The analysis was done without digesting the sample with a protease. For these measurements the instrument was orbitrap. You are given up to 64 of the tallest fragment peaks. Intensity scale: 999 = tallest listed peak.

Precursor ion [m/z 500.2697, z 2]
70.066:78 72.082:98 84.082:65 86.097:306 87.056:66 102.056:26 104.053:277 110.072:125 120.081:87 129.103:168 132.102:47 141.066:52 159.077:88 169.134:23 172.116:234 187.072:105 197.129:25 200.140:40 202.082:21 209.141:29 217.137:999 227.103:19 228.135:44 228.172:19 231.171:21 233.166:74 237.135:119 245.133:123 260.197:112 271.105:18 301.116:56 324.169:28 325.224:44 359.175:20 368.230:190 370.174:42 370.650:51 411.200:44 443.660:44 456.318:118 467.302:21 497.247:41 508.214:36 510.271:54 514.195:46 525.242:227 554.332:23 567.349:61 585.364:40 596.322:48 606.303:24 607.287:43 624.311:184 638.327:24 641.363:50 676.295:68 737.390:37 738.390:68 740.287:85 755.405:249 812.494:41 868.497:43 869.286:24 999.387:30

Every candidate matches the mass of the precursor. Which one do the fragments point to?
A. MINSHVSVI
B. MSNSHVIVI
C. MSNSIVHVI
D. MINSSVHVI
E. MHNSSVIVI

Choose D, MINSSVHVI. The number of matched b and y ions is 8 for A, 3 for B, 5 for C, 10 for D and 3 for E.

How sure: near certain
Ion assignments:
ion	m/z
a2	217.137
Imm-L/I	86.097
Imm-M	104.053
y7	755.405
y3	368.230
Imm-H	110.072
b2	245.133
int(VH)	237.135
Imm-V	72.082
Imm-N	87.056
y6	641.363
y1	132.102
int(SSVH)	411.200
int(IN)	228.135
y8	868.497
int(IN-CO)	200.140
y7-H2O	737.390
int(VH-CO)	209.141
int(SVH)	324.169
y5	554.332
y2	231.171
int(NS)	202.082
y4	467.302
b3	359.175
Probable co-eluting peptide: GENIEPVKI (2+, m/z 499.78): b2 187.072, y2 260.197, b3 301.116, y4 456.318, y5 585.364, y7 812.494